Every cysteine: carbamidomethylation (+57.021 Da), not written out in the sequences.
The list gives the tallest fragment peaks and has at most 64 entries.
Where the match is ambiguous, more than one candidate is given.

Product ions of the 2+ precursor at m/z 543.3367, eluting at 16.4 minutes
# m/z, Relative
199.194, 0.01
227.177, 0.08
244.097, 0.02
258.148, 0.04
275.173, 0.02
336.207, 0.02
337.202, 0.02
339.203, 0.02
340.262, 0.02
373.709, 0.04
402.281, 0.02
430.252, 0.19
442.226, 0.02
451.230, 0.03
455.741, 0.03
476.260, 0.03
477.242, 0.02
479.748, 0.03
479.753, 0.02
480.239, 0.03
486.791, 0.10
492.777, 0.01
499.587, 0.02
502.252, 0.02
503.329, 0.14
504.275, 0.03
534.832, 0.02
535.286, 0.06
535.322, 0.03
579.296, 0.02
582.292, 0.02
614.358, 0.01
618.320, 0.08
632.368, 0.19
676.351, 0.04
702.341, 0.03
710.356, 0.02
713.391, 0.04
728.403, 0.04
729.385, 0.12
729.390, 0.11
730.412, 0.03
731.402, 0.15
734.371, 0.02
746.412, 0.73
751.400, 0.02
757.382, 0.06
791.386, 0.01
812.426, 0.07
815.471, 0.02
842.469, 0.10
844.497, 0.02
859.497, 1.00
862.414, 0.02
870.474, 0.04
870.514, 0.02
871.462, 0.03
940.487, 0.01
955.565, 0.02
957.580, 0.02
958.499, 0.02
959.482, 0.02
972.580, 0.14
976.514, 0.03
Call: IIINETVRK
Confidence: firm
Close rivals: none close
Modifications: none
Molecular formula: C48H88N14O14
Intensity explained: 66%
Bonds covered: 6 of 8
Measured neutral mass: 1084.659 Da
Ions assigned:
* 227.177 = b2
* 340.262 = b3
* 373.709 = y6²⁺
* 402.281 = y3
* 430.252 = y7²⁺
* 486.791 = y8²⁺
* 503.329 = y4
* 614.358 = y5-H2O
* 632.368 = y5
* 728.403 = y6-H2O
* 729.390 = y6-NH3
* 746.412 = y6
* 842.469 = y7-NH3
* 859.497 = y7
* 972.580 = y8

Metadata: The sample derives from Flavobacterium sp. F52. Conditions of this sample: strain: DSM2064 (UW101); material: whole cells; medium: minimal A medium with xyloglucan. Proteins were proteolysed with trypsin. Recorded on Orbitrap Fusion.